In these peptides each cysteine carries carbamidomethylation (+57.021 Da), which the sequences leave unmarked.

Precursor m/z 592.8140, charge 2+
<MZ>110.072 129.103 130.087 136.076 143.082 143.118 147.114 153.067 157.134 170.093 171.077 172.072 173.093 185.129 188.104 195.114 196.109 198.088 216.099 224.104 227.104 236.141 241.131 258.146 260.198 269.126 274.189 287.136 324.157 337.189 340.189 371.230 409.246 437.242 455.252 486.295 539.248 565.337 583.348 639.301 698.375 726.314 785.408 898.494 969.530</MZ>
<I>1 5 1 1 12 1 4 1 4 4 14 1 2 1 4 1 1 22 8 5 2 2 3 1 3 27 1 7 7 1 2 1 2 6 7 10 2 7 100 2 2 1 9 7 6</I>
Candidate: [Carbamyl]-ATAISDPPELK, very strong
Monoisotopic mass: 1183.6085 Da; Protein: Nebulette (NEBL, O76041); Observed mass: 1183.613 Da; Order not shown by the fragments: A1-T2, P8-E9
Matched peaks: 129.103 -> y1-18; 130.087 -> y1-17; 147.114 -> y1; 157.134 -> internal-AI-28; 173.093 -> internal-TA; 185.129 -> internal-AI; 188.104 -> a2; 195.114 -> internal-PP; 198.088 -> b2-18; 216.099 -> b2; 227.104 -> internal-PE; 260.198 -> y2; 269.126 -> b3-18; 287.136 -> b3; 324.157 -> internal-PPE; 340.189 -> internal-PEL; 371.230 -> y3-18; 437.242 -> internal-PPEL; 486.295 -> y4; 565.337 -> y5-18; 583.348 -> y5; 698.375 -> y6; 785.408 -> y7; 898.494 -> y8; 969.530 -> y9

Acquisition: The biological source of the sample is Homo sapiens. Sample details: clinical group: histologically normal; time: adult; material: heart; extract: basic reversed-phase peptide fractionation; method: basic reversed-phase fractionation, LTQ Orbitrap Velos; fraction: 13. Ions fragmented via HCD.